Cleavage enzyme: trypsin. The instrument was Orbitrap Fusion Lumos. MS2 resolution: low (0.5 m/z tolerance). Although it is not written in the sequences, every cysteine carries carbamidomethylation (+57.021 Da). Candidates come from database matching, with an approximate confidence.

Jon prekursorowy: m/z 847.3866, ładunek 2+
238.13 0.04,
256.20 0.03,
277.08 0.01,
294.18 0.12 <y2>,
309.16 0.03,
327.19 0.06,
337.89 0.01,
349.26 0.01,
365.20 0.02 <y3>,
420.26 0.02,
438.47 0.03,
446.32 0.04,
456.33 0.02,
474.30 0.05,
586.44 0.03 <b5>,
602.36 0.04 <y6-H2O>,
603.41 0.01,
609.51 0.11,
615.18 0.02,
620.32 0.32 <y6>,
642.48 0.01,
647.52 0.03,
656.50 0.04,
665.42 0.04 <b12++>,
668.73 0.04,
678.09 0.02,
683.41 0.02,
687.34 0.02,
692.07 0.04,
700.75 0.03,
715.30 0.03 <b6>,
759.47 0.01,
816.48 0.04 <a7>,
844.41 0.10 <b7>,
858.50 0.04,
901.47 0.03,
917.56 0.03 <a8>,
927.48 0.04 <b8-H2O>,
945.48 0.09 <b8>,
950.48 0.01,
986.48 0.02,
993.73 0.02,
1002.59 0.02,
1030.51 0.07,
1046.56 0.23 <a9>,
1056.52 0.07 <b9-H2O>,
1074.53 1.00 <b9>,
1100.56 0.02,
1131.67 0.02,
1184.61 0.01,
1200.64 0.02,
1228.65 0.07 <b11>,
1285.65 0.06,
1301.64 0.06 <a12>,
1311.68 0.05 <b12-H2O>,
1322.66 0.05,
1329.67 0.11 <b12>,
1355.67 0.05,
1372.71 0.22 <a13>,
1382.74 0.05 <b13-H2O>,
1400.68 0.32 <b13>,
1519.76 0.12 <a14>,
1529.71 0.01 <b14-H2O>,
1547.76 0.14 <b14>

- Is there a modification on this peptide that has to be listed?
  Nope.

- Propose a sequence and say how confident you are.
  SEVNREETEPGTAFQ
Probability: 0.99

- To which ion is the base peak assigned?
  The identity of the m/z 1074.53 peak is b9: the first 9 residues (SEVNREETE), charge 1+.

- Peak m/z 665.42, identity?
  That's b12++ at m/z 665.42, in other words the first 12 residues (SEVNREETEPGT), charge 2+.

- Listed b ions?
  b5, b6, b7, b8, b9, b11, b12, b13 and b14.